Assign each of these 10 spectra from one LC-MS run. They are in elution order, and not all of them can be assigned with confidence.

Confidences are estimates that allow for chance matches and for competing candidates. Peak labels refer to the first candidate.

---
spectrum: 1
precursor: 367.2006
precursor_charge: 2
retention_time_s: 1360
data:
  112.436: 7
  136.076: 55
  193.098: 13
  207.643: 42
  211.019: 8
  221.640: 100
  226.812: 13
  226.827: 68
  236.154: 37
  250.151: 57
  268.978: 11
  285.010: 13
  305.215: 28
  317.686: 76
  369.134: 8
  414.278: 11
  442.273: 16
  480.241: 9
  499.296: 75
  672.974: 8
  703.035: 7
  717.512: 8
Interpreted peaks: none
Putative peptide: not identified
Neutral mass: 732.387 Da

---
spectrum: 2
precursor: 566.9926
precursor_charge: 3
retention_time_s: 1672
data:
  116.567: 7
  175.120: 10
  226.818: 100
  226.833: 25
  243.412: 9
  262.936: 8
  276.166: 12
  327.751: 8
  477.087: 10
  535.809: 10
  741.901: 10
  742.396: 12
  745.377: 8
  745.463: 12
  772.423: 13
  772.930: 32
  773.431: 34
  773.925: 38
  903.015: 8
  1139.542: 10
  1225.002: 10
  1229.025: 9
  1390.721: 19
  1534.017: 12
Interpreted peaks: none
Putative peptide: not identified
Neutral mass: 1697.956 Da

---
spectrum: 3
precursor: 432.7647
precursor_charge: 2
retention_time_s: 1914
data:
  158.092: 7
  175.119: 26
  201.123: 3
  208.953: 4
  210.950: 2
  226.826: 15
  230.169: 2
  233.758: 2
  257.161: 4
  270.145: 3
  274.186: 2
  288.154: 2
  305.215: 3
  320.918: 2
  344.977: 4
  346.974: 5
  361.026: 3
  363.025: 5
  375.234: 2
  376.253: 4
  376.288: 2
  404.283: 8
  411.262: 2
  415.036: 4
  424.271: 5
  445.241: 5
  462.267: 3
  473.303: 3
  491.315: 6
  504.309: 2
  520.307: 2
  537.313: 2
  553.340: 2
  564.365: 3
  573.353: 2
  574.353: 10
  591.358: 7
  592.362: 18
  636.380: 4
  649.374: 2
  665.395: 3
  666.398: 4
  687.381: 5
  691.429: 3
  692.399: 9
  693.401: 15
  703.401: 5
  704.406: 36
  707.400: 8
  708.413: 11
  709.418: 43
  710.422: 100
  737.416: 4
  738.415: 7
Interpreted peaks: none
Putative peptide: not identified
Neutral mass: 863.515 Da

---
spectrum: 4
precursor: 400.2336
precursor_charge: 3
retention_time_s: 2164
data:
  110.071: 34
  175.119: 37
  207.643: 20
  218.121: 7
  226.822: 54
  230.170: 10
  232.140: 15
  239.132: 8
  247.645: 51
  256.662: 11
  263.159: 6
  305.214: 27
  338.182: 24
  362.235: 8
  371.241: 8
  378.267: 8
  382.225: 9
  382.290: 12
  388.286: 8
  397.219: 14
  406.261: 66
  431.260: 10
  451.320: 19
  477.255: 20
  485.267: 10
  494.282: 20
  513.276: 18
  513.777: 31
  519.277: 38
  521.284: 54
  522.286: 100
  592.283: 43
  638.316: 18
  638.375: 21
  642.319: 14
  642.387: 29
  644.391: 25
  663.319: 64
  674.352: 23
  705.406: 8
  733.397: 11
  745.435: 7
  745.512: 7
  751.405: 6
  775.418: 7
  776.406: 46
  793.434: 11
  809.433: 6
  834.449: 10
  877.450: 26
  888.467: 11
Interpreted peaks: 175.12: y1+ +R; 338.18: y2+ +Y; 494.28: y3+ +R; 247.65: y3++; 793.43: y6+ +LAD; 397.22: y6++; 406.26: b1+ +[+304.2071]-T; 705.41: b4+ +LAD; 431.26: b5++ +R; 477.26: y3-NH3+; 239.13: y3-NH3++; 592.28: y4-NH3+; 663.32: y5-NH3+; 775.42: y6-H2O+; 776.41: y6-NH3+; 378.27: a1+; 305.21: cleaved tag
Putative peptide: [+304.2071]-TLADRYR (prob. 55%); or other (prob. 45%)
Neutral mass: 1197.679 Da

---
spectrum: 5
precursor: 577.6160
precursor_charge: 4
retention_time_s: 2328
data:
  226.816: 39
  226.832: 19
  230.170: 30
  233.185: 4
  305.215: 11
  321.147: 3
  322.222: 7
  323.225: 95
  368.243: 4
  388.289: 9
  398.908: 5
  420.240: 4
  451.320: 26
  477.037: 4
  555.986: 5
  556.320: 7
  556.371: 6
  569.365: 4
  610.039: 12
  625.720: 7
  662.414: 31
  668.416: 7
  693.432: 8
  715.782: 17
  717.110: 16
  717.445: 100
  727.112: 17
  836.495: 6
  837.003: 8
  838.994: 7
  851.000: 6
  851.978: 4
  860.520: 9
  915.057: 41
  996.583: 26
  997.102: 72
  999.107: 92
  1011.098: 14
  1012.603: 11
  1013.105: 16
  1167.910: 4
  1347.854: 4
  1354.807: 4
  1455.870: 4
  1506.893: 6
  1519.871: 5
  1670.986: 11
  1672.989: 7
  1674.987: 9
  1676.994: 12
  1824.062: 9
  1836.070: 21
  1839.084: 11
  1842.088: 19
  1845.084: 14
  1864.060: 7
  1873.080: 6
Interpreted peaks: none
Putative peptide: unidentified
Neutral mass: 2306.435 Da

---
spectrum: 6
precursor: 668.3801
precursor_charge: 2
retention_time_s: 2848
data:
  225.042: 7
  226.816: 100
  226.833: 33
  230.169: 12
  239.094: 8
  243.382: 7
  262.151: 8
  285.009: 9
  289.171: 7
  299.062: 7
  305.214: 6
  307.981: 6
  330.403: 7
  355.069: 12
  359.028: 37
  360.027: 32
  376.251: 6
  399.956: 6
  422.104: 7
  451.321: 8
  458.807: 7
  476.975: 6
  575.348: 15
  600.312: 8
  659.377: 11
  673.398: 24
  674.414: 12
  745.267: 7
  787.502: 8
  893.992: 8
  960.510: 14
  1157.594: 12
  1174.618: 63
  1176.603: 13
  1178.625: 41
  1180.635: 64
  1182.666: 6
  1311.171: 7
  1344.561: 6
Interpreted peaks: 262.15: y2+ +SR; 960.51: y9+; 376.25: b1+ +[+304.2071]-A; 575.35: b3+ +AQ; 674.41: b4+ +V; 787.50: b5+ +L; 659.38: precursor-H2O++; 305.21: cleaved tag
Putative peptide: [+304.2071]-AAQVLASESR (prob. 75%); or other (prob. 25%)
Neutral mass: 1334.746 Da

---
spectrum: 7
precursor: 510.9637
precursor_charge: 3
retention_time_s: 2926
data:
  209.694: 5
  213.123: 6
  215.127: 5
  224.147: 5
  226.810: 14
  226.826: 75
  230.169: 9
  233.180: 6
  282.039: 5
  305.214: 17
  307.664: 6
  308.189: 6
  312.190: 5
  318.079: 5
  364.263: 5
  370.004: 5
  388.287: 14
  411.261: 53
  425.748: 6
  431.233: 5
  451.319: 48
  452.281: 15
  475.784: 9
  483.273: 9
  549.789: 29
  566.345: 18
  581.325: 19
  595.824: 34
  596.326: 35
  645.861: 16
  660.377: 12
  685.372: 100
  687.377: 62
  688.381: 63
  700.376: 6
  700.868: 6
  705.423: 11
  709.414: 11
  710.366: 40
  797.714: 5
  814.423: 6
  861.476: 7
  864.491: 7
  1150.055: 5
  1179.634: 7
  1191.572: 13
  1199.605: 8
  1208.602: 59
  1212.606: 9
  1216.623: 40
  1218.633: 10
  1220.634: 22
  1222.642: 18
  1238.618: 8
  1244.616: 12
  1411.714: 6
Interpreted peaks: 451.32: y1+ +K[+304.2071]; 566.35: y2+ +D; 411.26: y4++ +VR; 475.78: y5++ +E; 452.28: b1+ +[+304.2071]-F; 581.33: b2+ +E; 710.37: b3+ +E; 483.27: b5++ +VR; 705.42: y3-NH3+; 305.21: cleaved tag
Putative peptide: [+304.2071]-FEEVRDK[+304.2071] (prob. 70%); or other (prob. 30%)
Neutral mass: 1529.869 Da

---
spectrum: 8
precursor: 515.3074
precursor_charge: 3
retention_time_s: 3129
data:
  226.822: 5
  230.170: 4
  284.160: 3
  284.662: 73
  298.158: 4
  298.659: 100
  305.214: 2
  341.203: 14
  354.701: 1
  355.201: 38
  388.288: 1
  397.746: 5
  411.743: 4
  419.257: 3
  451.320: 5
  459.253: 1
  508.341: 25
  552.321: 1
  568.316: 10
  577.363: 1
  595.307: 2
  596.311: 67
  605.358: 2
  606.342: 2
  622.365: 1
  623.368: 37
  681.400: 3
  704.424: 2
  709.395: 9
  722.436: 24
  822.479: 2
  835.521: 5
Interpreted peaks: none
Putative peptide: not identified
Neutral mass: 1542.900 Da

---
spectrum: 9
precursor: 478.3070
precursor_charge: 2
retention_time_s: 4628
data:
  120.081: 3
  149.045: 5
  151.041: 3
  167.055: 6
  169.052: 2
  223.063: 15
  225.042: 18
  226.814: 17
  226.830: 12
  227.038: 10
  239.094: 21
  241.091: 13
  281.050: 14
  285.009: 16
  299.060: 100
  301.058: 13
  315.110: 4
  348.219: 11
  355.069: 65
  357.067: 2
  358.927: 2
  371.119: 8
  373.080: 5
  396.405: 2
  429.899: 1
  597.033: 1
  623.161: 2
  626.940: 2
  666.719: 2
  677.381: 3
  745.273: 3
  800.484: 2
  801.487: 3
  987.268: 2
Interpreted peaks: none
Putative peptide: no peptide assigned
Neutral mass: 954.599 Da

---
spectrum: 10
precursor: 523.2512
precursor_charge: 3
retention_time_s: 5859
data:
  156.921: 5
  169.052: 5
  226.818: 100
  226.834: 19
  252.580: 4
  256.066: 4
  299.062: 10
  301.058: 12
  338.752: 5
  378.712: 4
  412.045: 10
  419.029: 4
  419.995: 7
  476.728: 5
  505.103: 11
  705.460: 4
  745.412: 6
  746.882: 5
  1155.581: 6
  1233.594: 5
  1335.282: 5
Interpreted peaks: none
Putative peptide: not identified
Neutral mass: 1566.732 Da

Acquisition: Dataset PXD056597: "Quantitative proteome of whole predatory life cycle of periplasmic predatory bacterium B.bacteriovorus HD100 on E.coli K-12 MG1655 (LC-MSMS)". This sample is of Bdellovibrio bacteriovorus HD100 origin. Peptides were generated by digestion with trypsin. The instrument in this experiment was Orbitrap Fusion Lumos.